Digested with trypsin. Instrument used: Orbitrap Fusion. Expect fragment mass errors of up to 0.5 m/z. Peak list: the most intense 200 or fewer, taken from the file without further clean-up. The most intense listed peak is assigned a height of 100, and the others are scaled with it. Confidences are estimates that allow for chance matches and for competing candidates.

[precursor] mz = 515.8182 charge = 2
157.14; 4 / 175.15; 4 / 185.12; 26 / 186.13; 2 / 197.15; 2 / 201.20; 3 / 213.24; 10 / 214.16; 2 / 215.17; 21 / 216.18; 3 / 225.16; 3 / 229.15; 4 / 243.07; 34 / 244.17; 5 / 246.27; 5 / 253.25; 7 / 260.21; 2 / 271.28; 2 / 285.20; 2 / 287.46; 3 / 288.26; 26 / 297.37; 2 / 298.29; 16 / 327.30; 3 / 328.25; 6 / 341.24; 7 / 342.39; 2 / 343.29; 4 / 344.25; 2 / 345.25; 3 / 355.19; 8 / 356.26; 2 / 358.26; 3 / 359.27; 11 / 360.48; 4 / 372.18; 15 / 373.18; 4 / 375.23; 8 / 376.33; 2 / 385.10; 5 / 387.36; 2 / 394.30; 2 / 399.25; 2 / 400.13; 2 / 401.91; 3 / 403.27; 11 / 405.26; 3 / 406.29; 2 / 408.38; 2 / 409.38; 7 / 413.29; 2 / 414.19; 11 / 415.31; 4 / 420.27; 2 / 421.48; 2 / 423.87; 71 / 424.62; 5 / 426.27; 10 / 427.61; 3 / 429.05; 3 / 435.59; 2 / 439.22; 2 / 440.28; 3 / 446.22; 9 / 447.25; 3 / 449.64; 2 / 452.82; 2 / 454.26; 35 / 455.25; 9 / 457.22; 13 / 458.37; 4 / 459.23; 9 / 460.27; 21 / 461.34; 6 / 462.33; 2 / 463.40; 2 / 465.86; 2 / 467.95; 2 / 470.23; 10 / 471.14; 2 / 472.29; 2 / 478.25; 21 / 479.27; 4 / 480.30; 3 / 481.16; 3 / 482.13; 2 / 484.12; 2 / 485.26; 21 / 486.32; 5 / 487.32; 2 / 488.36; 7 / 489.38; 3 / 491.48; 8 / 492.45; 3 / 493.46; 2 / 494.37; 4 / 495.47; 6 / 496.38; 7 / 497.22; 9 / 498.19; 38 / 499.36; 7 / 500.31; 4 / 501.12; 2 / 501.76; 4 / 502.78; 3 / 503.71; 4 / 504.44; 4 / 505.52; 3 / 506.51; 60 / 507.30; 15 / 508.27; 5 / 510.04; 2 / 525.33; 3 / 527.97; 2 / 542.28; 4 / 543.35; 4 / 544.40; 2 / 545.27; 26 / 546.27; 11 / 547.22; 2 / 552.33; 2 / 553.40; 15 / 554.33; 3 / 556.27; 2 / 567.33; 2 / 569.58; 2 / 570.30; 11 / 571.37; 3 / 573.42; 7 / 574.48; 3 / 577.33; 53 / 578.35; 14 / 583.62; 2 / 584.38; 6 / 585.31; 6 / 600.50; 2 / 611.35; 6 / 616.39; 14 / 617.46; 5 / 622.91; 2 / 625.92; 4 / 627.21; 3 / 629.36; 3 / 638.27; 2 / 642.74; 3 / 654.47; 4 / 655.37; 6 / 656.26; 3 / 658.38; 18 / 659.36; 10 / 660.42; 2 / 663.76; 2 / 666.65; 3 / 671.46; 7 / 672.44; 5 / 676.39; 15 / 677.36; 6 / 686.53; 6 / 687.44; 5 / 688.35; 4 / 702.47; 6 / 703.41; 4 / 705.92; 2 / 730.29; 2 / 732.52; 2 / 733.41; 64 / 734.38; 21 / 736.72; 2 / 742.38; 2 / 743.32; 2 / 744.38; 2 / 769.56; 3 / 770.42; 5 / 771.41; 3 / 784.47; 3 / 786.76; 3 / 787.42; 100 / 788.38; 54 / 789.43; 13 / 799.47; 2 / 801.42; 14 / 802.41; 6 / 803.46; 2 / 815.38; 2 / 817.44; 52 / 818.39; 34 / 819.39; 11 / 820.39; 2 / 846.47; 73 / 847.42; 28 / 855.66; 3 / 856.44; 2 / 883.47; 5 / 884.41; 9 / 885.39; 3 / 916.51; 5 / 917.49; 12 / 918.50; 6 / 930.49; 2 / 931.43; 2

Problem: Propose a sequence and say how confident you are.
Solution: IALGVVPAYK
Confidence: 99%
Alternative assignments: none

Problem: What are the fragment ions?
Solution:
* 157.14 = a2
* 185.12 = b2
* 298.29 = b3
* 355.19 = b4
* 356.26 = b4 isotope
* 423.87 = y8^2
* 426.27 = a5
* 454.26 = b5
* 455.25 = b5 isotope
* 459.23 = y9^2
* 460.27 = y4-18
* 461.34 = y4-18 isotope
* 478.25 = y4
* 479.27 = y4 isotope
* 506.51 = parent-18^2
* 553.40 = b6
* 554.33 = b6 isotope
* 577.33 = y5
* 578.35 = y5 isotope
* 676.39 = y6
* 677.36 = y6 isotope
* 733.41 = y7
* 734.38 = y7 isotope
* 846.47 = y8
* 847.42 = y8 isotope
* 884.41 = b9
* 885.39 = b9 isotope
* 917.49 = y9
* 918.50 = y9 isotope

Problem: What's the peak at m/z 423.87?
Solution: The peak at m/z 423.87 belongs to y8^2, i.e. the last 8 residues (LGVVPAYK), charge 2+.

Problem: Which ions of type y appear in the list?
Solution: y4, y5, y6, y7, y8 and y9.

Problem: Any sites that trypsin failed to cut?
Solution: There are none.